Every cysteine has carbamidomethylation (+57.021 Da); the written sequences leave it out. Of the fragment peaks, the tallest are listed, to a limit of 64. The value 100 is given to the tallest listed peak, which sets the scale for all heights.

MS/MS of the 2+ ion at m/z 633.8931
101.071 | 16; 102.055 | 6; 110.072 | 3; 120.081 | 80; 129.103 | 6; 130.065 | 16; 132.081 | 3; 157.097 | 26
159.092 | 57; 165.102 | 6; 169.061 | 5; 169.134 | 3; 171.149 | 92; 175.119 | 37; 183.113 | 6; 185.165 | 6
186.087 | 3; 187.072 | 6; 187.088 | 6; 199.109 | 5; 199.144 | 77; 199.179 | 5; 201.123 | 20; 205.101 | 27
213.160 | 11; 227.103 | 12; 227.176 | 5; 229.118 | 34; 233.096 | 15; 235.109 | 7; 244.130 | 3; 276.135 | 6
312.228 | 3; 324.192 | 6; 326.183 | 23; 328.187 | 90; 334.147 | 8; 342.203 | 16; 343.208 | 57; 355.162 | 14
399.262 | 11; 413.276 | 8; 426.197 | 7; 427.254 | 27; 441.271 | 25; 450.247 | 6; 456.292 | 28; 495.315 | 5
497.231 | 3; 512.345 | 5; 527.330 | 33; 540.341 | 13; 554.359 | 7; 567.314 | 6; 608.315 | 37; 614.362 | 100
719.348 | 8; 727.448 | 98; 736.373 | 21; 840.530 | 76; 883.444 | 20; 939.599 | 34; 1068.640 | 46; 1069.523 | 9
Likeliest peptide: VVEVLLSAIPAR (99%)
Modified residues: none | Formula: C58H103N15O16 | Calculated monoisotopic mass: 1265.7707 Da | Error: +0.7 ppm | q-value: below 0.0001 | Residues the ladder does not order: P10-A11
Marked peaks:
101.071 | 16 none; 102.055 | 6 immonium E; 110.072 | 3 none; 120.081 | 80 none; 129.103 | 6 none; 130.065 | 16 none; 132.081 | 3 none; 157.097 | 26 none
159.092 | 57 none; 165.102 | 6 none; 169.061 | 5 none; 169.134 | 3 none; 171.149 | 92 a2; 175.119 | 37 y1; 183.113 | 6 internal LS-H2O; 185.165 | 6 internal VL-CO
186.087 | 3 none; 187.072 | 6 none; 187.088 | 6 none; 199.109 | 5 none; 199.144 | 77 b2; 199.179 | 5 internal LL-CO; 201.123 | 20 internal LS; 205.101 | 27 none
213.160 | 11 internal VL; 227.103 | 12 none; 227.176 | 5 internal LL; 229.118 | 34 internal VE; 233.096 | 15 none; 235.109 | 7 none; 244.130 | 3 none; 276.135 | 6 none
312.228 | 3 none; 324.192 | 6 internal EVL-H2O; 326.183 | 23 y3-NH3; 328.187 | 90 b3; 334.147 | 8 none; 342.203 | 16 internal EVL; 343.208 | 57 y3; 355.162 | 14 none
399.262 | 11 a4; 413.276 | 8 internal VLLS; 426.197 | 7 none; 427.254 | 27 b4; 441.271 | 25 internal VEVL; 450.247 | 6 none; 456.292 | 28 y4; 495.315 | 5 none
497.231 | 3 none; 512.345 | 5 a5; 527.330 | 33 y5; 540.341 | 13 b5; 554.359 | 7 none; 567.314 | 6 none; 608.315 | 37 none; 614.362 | 100 y6
719.348 | 8 none; 727.448 | 98 y7; 736.373 | 21 none; 840.530 | 76 y8; 883.444 | 20 none; 939.599 | 34 y9; 1068.640 | 46 y10; 1069.523 | 9 none

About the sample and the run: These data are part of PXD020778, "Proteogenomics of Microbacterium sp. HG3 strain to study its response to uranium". The analysed material came from Microbacterium sp. Protease for the digest: trypsin. MS instrument: Q Exactive HF.